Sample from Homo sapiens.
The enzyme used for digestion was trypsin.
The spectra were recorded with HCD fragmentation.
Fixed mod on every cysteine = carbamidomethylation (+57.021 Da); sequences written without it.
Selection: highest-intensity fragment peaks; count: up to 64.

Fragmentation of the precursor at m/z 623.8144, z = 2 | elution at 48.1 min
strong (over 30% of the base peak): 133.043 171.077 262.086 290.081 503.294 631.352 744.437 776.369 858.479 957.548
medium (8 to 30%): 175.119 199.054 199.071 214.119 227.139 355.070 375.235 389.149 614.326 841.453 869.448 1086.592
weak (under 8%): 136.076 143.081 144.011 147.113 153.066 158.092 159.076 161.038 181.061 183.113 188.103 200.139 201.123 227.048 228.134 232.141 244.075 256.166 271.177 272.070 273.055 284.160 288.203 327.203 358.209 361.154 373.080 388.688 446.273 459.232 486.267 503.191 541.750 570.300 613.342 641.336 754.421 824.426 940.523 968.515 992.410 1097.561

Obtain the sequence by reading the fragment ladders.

For precursor m/z 623.8144 and charge 2+: neutral mass 1245.614 Da.

y ladder, read from the C-terminal end, beginning with water plus a proton (19.018):
y1 175.119: +156.101 = R
y2 288.203: +113.084 = L/I
y3 375.235: +87.032 = S
y4 446.273: +71.038 = A
y5 503.294: +57.021 = G
y6 631.352: +128.058 = Q
y7 744.437: +113.085 = L/I
y8 858.479: +114.042 = N
y9 957.548: +99.069 = V
y10 1086.592: +129.044 = E
What remains between the final y ion and the whole peptide (MH+)? 160.03 = C(+57.02)

From a start of one proton (1.007), the b ions read from the N-terminal end:
b2 290.081: +289.074 = perhaps C(+57.02) + E (order unknown)
b3 389.149: +99.068 = V
b4 503.191: +114.042 = N

The match is the peptide CEVNLQGASLR. Its calculated mass is 1245.614 Da. The steps do not tell L from I, so the letters chosen there are not shown by the ladders.

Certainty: 99%
Peaks accounted for: y1 175.119, y2 288.203, y3 375.235, y4 446.273, y5 503.294, y6 631.352, y7 744.437, y8 858.479, y9 957.548, y10 1086.592, b2 290.081, b3 389.149, b4 503.191, y1-NH3 158.092, y2-NH3 271.177, y3-NH3 358.209, y5-NH3 486.267, y6-H2O 613.342, y6-NH3 614.326, y8-NH3 841.453, y9-NH3 940.523, b2-H2O 272.070, a1 133.043, a2 262.086, a3 361.154, AS internal 159.076, SL-H2O internal 183.113, NL-CO internal 200.139, SL internal 201.123, VN internal 214.119, NL internal 228.134, VNL internal 327.203